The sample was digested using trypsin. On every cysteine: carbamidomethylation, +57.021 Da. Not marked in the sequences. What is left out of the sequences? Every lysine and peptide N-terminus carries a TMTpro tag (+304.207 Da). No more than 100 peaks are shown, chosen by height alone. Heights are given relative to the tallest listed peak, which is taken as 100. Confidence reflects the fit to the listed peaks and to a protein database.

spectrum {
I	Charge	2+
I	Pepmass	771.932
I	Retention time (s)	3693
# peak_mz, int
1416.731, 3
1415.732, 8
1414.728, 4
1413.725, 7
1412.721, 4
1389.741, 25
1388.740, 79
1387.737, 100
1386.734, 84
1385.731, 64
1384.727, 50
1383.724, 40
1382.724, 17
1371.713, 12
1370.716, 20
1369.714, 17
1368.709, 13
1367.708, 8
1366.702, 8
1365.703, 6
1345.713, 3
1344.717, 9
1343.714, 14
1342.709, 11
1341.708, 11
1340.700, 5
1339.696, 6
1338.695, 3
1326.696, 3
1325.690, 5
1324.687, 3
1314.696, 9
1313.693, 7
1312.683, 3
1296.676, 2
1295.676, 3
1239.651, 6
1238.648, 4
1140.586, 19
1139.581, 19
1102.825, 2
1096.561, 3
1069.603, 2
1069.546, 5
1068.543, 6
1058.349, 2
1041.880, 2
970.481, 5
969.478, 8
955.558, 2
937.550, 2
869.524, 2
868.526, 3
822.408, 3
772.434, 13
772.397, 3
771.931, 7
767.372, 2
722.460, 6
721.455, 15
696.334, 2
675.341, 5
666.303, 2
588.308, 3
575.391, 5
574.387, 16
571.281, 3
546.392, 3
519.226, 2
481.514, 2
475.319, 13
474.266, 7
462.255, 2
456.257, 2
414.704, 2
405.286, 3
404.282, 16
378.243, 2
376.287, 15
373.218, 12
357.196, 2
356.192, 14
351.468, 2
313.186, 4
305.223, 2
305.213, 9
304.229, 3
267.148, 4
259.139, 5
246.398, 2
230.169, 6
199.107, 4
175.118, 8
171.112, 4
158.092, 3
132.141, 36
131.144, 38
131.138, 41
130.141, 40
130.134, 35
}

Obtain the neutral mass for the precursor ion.
1541.849 Da = 2 × (m/z − 1.00728).

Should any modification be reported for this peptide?
Nope.

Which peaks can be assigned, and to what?
mz,ion
175.118,y1 +R
373.218,y3 +PT
474.266,y4 +T
588.308,y5 +N
675.341,y6 +S
822.408,y7 +F
969.478,y8 +F
1068.543,y9 +V
1139.581,y10 +A
404.282,b1 +V
475.319,b2 +A
574.387,b3 +V
721.455,b4 +F
868.526,b5 +F
955.558,b6 +S
1069.603,b7 +N
158.092,y1-NH3
259.139,y2-NH3
356.192,y3-NH3
456.257,y4-H2O
571.281,y5-NH3
937.550,b6-H2O
376.287,a1
546.392,a3
771.931,precursor²⁺
305.213,tag ion
130.134,tag reporter
130.141,tag reporter
131.138,tag reporter
131.144,tag reporter
132.141,tag reporter
357.196,y3-NH3 M+1
405.286,b1 M+1
575.391,b3 M+1
722.460,b4 M+1
772.434,precursor²⁺ M+1
869.524,b5 M+1
970.481,y8 M+1
1069.546,y9 M+1
1140.586,y10 M+1

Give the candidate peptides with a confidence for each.
VAVFFSNTPTR (very strong)

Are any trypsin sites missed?
Count: 0.

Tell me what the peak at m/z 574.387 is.
The signal at m/z 574.387 is annotated b3: the first 3 residues (VAV), charge 1+.

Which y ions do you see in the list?
y1, y3, y4, y5, y6, y7, y8, y9 and y10.

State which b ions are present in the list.
b1, b2, b3, b4, b5, b6 and b7.